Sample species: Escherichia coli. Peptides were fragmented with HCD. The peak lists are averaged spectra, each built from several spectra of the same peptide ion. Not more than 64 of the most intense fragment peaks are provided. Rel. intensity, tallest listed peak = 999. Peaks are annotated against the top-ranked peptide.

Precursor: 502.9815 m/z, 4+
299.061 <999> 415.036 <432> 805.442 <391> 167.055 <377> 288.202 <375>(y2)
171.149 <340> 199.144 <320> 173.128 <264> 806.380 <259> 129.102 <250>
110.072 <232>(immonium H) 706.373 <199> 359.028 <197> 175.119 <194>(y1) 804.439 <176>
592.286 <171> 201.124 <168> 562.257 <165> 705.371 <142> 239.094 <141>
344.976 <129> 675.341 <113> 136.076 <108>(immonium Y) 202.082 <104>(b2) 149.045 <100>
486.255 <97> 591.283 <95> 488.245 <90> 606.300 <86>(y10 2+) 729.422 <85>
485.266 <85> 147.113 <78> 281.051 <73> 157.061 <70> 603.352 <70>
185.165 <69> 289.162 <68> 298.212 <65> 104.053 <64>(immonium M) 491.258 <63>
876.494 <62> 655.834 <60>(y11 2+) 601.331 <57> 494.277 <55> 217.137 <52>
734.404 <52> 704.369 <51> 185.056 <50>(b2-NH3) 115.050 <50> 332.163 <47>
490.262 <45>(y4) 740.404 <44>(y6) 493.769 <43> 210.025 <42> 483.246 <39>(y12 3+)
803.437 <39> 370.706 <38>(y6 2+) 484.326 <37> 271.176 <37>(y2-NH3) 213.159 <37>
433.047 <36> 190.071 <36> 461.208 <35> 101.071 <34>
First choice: SNMN[Deamidated]NHVGYNHHLSDIR (possible); else SNMNN[Deamidated]HVGYNHHLSDIR (possible)